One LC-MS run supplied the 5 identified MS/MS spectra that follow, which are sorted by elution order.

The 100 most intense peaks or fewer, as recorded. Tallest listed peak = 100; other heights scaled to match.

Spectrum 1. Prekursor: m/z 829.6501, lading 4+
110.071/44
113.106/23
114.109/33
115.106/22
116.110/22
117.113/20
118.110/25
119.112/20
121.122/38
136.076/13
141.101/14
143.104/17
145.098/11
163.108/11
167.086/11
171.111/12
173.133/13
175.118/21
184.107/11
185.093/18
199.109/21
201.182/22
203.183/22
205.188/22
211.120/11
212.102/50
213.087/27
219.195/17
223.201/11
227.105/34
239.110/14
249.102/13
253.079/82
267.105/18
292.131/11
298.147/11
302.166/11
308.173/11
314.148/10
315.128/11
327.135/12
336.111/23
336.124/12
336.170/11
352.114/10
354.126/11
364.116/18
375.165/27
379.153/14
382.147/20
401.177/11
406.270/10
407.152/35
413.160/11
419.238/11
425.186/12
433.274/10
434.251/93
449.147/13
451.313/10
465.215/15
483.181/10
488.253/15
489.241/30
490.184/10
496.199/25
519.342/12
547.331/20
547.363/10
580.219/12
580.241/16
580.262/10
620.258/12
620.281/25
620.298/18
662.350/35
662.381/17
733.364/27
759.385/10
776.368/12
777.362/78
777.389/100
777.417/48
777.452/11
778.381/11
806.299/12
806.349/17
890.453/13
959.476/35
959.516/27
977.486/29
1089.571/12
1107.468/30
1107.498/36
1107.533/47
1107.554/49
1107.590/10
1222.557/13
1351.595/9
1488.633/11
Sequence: (itraq8)-ELDDISLTPDPEPTHEDPNYLMANER (90%)
Theoretical neutral mass: 3314.5556 Da
Error: +4.7 ppm
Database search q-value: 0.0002
Taxon: Rattus norvegicus
Marked peaks: 110.071 [imm. H] | 113.106 [reporter] | 114.109 [reporter] | 115.106 [reporter] | 116.110 [reporter] | 117.113 [reporter] | 118.110 [reporter] | 119.112 [reporter] | 121.122 [reporter] | 136.076 [imm. Y] | 175.118 [y1] | 315.128 [int ANE] | 375.165 [int PNY] | 401.177 [y3-NH3] | 434.251 [b1] | 483.181 [int THED] | 489.241 [y4] | 519.342 [a2] | 547.331 [b2] | 620.281 [y5] | 733.364 [y6] | 759.385 [b4-H2O] | 777.389 [b4] | 1107.533 [y9] | 1222.557 [y10] | 1351.595 [y11] | 1488.633 [y12]

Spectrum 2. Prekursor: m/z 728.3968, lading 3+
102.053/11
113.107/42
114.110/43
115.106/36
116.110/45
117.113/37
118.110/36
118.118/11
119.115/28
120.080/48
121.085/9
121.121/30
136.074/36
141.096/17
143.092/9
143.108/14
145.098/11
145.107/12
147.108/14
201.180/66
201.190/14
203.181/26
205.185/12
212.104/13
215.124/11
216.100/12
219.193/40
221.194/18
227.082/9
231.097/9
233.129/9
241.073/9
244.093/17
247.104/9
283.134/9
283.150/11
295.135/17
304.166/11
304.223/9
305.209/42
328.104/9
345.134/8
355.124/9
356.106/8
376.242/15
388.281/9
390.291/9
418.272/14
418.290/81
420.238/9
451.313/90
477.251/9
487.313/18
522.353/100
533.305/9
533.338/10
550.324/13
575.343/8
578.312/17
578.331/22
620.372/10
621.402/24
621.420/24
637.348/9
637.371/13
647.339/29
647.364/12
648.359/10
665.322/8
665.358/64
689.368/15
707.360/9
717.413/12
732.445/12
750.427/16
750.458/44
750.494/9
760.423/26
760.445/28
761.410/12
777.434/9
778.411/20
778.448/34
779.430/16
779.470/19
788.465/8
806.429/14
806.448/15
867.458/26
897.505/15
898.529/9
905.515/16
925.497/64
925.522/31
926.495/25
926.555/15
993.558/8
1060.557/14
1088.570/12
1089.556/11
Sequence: (itraq8)-LC(cam)SLFYTNEEVAK(itraq8) isolated at M+1 (90%)
Theoretical neutral mass: 2181.1601 Da
Marked peaks: 102.053 [imm. E] | 113.107 [reporter] | 114.110 [reporter] | 115.106 [reporter] | 116.110 [reporter] | 117.113 [reporter] | 118.110 [reporter] | 118.118 [reporter] | 119.115 [reporter] | 121.121 [reporter] | 136.074 [imm. Y] | 305.209 [tag ion] | 418.290 [b1] | 451.313 [y1] | 522.353 [y2] | 550.324 [a2] | 578.331 [b2] | 621.420 [y3] | 637.371 [a3] | 647.339 [b3-H2O] | 665.358 [b3] | 732.445 [y4-H2O] | 750.458 [y4] | 760.423 [b4-H2O] | 778.448 [b4] | 925.522 [b5] | 993.558 [y6] | 1088.570 [b6]

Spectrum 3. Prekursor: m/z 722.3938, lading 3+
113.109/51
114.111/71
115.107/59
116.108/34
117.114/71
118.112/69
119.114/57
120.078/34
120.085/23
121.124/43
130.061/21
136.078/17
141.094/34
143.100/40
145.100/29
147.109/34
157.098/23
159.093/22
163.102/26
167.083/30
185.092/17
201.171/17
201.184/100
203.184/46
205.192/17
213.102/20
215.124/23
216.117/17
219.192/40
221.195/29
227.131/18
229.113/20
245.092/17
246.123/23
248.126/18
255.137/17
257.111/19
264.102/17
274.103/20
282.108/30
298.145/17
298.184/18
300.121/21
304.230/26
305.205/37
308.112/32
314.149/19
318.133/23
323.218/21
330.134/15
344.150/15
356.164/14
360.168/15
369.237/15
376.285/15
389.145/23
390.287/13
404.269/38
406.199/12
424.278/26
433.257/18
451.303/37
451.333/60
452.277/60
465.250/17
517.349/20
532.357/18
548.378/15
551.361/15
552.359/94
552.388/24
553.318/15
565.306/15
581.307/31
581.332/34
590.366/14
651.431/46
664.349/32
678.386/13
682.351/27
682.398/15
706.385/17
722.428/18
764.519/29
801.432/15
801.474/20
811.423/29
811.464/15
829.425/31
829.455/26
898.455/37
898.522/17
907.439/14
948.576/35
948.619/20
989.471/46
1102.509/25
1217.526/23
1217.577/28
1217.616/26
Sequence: (itraq8)-FETFC(cam)LDPSLVTK(itraq8) (99%)
Theoretical neutral mass: 2164.1700 Da
Error: -4.8 ppm
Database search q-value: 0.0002
Taxon: Rattus norvegicus
Marked peaks: 113.109 [reporter] | 114.111 [reporter] | 115.107 [reporter] | 116.108 [reporter] | 117.114 [reporter] | 118.112 [reporter] | 119.114 [reporter] | 389.145 [int C(cam)LD] | 424.278 [a1] | 452.277 [b1] | 552.359 [y2] | 553.318 [a2] | 581.332 [b2] | 651.431 [y3] | 664.349 [b3-H2O] | 764.519 [y4] | 811.423 [b4-H2O] | 829.425 [b4] | 948.619 [y6] | 989.471 [b5] | 1217.577 [b7]

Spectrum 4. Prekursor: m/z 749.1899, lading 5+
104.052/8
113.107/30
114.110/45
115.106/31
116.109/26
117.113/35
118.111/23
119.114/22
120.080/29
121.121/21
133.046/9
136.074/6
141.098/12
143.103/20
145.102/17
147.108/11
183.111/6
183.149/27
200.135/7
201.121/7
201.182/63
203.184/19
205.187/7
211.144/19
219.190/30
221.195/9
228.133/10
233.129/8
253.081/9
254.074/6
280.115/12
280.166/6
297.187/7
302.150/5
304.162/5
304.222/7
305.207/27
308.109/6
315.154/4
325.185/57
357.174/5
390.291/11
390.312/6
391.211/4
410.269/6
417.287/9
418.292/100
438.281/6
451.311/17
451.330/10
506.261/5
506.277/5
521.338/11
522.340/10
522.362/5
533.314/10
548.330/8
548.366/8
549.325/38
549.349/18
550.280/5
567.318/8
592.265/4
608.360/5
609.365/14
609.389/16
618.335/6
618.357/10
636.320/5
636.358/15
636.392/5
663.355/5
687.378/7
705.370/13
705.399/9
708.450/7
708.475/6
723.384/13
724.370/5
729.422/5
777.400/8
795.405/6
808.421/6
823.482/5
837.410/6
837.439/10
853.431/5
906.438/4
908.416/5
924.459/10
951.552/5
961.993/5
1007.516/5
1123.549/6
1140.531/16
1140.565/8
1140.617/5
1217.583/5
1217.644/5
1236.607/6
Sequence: (itraq8)-LMSSNSTDLPLNIEC(cam)FMNDK(itraq8)DVSAK(itraq8) (99%)
Theoretical neutral mass: 3740.9191 Da
Error: -1.6 ppm
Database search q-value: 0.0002
Taxon: Rattus norvegicus
Marked peaks: 104.052 [imm. M] | 113.107 [reporter] | 114.110 [reporter] | 115.106 [reporter] | 116.109 [reporter] | 117.113 [reporter] | 118.111 [reporter] | 119.114 [reporter] | 121.121 [reporter] | 325.185 [int PLN] | 357.174 [int NIE] | 390.291 [a1] | 418.292 [b1] | 451.311 [y1] | 521.338 [a2] | 522.362 [y2] | 549.325 [b2] | 608.360 [a3] | 609.389 [y3] | 618.357 [b3-H2O] | 636.358 [b3] | 663.355 [int DK(itraq8)D] | 705.399 [b4-H2O] | 708.450 [y4] | 723.384 [b4] | 777.400 [int NDK(itraq8)D] | 823.482 [y5] | 837.439 [b5] | 924.459 [b6] | 961.993 [y11(2+)] | 1007.516 [b7-H2O] | 1140.565 [b8] | 1236.607 [b9-NH3]

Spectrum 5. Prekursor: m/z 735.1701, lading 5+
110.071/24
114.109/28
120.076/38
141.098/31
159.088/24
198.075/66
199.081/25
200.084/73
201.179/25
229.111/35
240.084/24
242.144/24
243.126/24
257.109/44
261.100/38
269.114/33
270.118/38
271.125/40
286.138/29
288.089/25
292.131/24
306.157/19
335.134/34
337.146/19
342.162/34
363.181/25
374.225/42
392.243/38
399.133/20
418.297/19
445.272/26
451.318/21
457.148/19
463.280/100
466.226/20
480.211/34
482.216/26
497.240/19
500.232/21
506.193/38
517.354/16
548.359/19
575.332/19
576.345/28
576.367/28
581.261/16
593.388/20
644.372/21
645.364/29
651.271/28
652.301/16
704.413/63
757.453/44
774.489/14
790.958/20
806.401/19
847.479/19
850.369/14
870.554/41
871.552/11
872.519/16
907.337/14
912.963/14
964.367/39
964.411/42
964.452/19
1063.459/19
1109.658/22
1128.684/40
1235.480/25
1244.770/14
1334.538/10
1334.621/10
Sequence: (itraq8)-SALQAIGVEAHQAIMIGDDIVGDVGGAQQC(cam)GMR (90%)
Theoretical neutral mass: 3670.8172 Da
Error: -0.8 ppm
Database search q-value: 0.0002
Marked peaks: 110.071 [imm. H] | 114.109 [reporter] | 286.138 [int GVE] | 306.157 [y2] | 363.181 [y3] | 392.243 [b1] | 445.272 [b2-H2O] | 463.280 [b2] | 506.193 [y4-NH3] | 548.359 [a3] | 576.367 [b3] | 651.271 [y5] | 704.413 [b4] | 757.453 [b5-H2O] | 847.479 [b14(2+)] | 850.369 [y7] | 964.411 [y9] | 1063.459 [y10]

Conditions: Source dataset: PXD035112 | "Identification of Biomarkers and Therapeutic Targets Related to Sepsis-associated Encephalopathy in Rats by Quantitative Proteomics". Species: Rattus norvegicus. The study looks for brain proteins altered in sepsis-associated encephalopathy in a rat model. Rats got cecal ligation and puncture (CLP) or sham surgery, whole brains were taken 24 h later, and pooled brain lysates from both groups were compared by isobaric-labelled quantitative proteomics. Whole brains (3 pooled per tube) lysed in SDS buffer, reduced, alkylated, trypsin digested, iTRAQ 8-plex labelled, high-pH reversed-phase fractionated into 12 fractions, nano-LC C18 with data-dependent acquisition on a TripleTOF 5600. Conditions of this sample: strain: Sprague-Dawley; material: whole brain tissue; time: 24 h after surgery; mixed groups: cecal ligation and puncture sepsis and sham surgery. Proteolysis was carried out with trypsin. The peptides were measured on TripleTOF 5600.